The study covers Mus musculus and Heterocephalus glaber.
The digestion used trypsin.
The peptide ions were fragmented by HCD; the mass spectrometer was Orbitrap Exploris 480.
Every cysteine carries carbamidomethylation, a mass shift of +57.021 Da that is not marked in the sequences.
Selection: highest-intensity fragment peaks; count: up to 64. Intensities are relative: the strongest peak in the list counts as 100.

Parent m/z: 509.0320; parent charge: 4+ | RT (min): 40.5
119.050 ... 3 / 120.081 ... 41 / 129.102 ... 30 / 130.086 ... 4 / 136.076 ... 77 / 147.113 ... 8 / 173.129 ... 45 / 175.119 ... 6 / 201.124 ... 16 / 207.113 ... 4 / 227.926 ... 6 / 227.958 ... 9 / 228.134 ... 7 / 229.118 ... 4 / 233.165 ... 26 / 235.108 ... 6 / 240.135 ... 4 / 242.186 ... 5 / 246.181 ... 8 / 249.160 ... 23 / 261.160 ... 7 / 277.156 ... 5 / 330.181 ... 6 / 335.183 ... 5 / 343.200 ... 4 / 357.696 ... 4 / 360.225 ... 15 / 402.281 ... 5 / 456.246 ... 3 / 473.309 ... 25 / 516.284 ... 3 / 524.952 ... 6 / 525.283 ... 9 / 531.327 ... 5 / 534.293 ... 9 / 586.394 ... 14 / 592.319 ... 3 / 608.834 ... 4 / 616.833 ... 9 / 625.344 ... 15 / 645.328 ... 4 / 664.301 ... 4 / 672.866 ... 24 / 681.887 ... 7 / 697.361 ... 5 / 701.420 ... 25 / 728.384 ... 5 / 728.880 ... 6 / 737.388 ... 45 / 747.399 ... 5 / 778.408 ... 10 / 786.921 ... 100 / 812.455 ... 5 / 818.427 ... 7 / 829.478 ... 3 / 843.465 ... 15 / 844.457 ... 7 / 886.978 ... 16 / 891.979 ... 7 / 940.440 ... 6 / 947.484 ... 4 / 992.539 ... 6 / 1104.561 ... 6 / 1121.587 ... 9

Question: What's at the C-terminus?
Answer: R = arginine.

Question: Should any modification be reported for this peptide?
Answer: No, nothing to report.

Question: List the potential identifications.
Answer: IFSIVEQRLEASEEKVR (confidence 99%)

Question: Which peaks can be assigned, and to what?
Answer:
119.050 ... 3 unassigned / 120.081 ... 41 imm(F) / 129.102 ... 30 unassigned / 130.086 ... 4 unassigned / 136.076 ... 77 unassigned / 147.113 ... 8 unassigned / 173.129 ... 45 int SI-CO / 175.119 ... 6 y1 / 201.124 ... 16 int SI / 207.113 ... 4 int FS-CO / 227.926 ... 6 unassigned / 227.958 ... 9 unassigned / 228.134 ... 7 unassigned / 229.118 ... 4 int VE / 233.165 ... 26 a2 / 235.108 ... 6 int FS / 240.135 ... 4 unassigned / 242.186 ... 5 unassigned / 246.181 ... 8 unassigned / 249.160 ... 23 unassigned / 261.160 ... 7 b2 / 277.156 ... 5 unassigned / 330.181 ... 6 b3-H2O / 335.183 ... 5 unassigned / 343.200 ... 4 unassigned / 357.696 ... 4 unassigned / 360.225 ... 15 unassigned / 402.281 ... 5 y3 / 456.246 ... 3 unassigned / 473.309 ... 25 unassigned / 516.284 ... 3 unassigned / 524.952 ... 6 y13³⁺ / 525.283 ... 9 y13³⁺+i / 531.327 ... 5 y4 / 534.293 ... 9 unassigned / 586.394 ... 14 unassigned / 592.319 ... 3 unassigned / 608.834 ... 4 y10²⁺ / 616.833 ... 9 unassigned / 625.344 ... 15 unassigned / 645.328 ... 4 unassigned / 664.301 ... 4 unassigned / 672.866 ... 24 y11²⁺ / 681.887 ... 7 unassigned / 697.361 ... 5 unassigned / 701.420 ... 25 unassigned / 728.384 ... 5 y12-H2O²⁺ / 728.880 ... 6 y12-NH3²⁺ / 737.388 ... 45 y12²⁺ / 747.399 ... 5 y6 / 778.408 ... 10 y13-NH3²⁺ / 786.921 ... 100 y13²⁺ / 812.455 ... 5 unassigned / 818.427 ... 7 y7 / 829.478 ... 3 unassigned / 843.465 ... 15 y14²⁺ / 844.457 ... 7 unassigned / 886.978 ... 16 y15²⁺ / 891.979 ... 7 unassigned / 940.440 ... 6 unassigned / 947.484 ... 4 y8 / 992.539 ... 6 unassigned / 1104.561 ... 6 unassigned / 1121.587 ... 9 unassigned
Further peaks fit a co-eluting peptide: YLKEYQDLLNVK [z=3] - y1 147.113, y2 246.181, b2 277.156, y3 360.225, y4 473.309, b4 534.293, y5 586.394, b5 697.361, y6 701.420, y7 829.478, b7 940.440, y8 992.539, y9 1121.587